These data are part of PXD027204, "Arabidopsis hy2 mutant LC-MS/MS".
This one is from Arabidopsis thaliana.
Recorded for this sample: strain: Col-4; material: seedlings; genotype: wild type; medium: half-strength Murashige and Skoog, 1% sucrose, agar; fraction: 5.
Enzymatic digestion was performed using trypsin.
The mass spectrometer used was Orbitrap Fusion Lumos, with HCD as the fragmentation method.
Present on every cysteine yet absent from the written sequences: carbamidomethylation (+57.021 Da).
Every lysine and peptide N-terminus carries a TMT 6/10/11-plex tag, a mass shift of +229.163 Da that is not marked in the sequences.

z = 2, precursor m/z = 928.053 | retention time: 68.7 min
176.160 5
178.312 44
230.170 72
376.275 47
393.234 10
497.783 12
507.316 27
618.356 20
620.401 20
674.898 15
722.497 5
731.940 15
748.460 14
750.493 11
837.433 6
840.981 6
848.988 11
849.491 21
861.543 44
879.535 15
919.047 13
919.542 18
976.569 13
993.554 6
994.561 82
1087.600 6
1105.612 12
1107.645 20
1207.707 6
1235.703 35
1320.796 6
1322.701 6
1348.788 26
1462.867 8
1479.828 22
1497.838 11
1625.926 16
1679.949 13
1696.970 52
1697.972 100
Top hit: YKEDIQLMK (firm)
PTMs: only the fixed ones
Chemical formula: C76[13C]12H146N15[15N]3O22S
Cleavages seen: 8 of 8
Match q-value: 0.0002
Observed mass: 1854.091 Da
Order not shown by the fragments: none
Identified fragments: y1 at 376.28, y2 at 507.32, y3 at 620.40, y4 at 748.46, y5 at 861.54, y6 at 976.57, y7 at 1105.61, y8 at 1462.87, y8^2 at 731.94, b1 at 393.23, b2 at 750.49, b3 at 879.54, b4 at 994.56, b4^2 at 497.78, b5 at 1107.65, b6 at 1235.70, b6^2 at 618.36, b7 at 1348.79, b7^2 at 674.90, b8 at 1479.83, y7-H2O at 1087.60, a2 at 722.50, a6 at 1207.71, a7 at 1320.80, p-H2O^2 at 919.05, p-NH3^2 at 919.54, tag ion at 230.17